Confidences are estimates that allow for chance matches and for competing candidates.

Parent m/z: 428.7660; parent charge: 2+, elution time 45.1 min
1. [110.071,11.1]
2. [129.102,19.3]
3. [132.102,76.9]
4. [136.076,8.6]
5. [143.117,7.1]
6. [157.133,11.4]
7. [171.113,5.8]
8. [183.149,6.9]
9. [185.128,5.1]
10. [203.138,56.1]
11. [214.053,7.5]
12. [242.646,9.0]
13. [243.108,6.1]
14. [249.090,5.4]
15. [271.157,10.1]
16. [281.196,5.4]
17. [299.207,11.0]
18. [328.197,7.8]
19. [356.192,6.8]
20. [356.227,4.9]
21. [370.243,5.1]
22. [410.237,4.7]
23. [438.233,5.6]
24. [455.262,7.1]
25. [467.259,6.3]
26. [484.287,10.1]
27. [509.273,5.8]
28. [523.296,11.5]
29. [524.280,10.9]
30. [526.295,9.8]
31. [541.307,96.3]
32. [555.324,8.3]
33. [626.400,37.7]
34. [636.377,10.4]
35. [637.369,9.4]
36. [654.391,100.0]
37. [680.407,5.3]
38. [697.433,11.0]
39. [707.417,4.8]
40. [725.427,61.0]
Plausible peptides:
1. KAVGQGLAL: 0.99
Modified residues: none
Formula: C38H69N11O11
Backbone bonds with an ion: 6 of 8
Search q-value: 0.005
Protein match: ATP-binding cassette sub-family C member 10 (ABCC10, Q5T3U5)
Precursor neutral mass: 855.517 Da
Order not shown by the fragments: K1-V3
Fragment ions: 132.102 = y1, 143.117 = AV-28 internal, 171.113 = AV internal, 185.128 = y2-18, 203.138 = y2, 242.646 = b5^2, 243.108 = GQG internal, 271.157 = b6^2, 281.196 = b3-18, 299.207 = b3, 356.192 = AVGQ internal, 356.227 = b4, 467.259 = b5-17, 484.287 = b5, 523.296 = b6-18, 524.280 = b6-17, 541.307 = b6, 626.400 = a7, 636.377 = b7-18, 637.369 = b7-17, 654.391 = b7, 697.433 = a8, 707.417 = b8-18, 725.427 = b8

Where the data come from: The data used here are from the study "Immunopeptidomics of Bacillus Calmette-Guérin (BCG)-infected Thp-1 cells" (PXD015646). Experimental condition: organism: Homo sapiens infected with Mycobacterium bovis BCG; strain: THP-1; material: macrophage-like cells (PMA-differentiated); treatment: infection with BCG-GFP; extract: HLA class I-bound peptides (W6/32 immunoprecipitation); fraction: pooled even HPLC fractions. A protease was not used on the sample before the peptides were measured. Analysis was carried out on Orbitrap Fusion Lumos.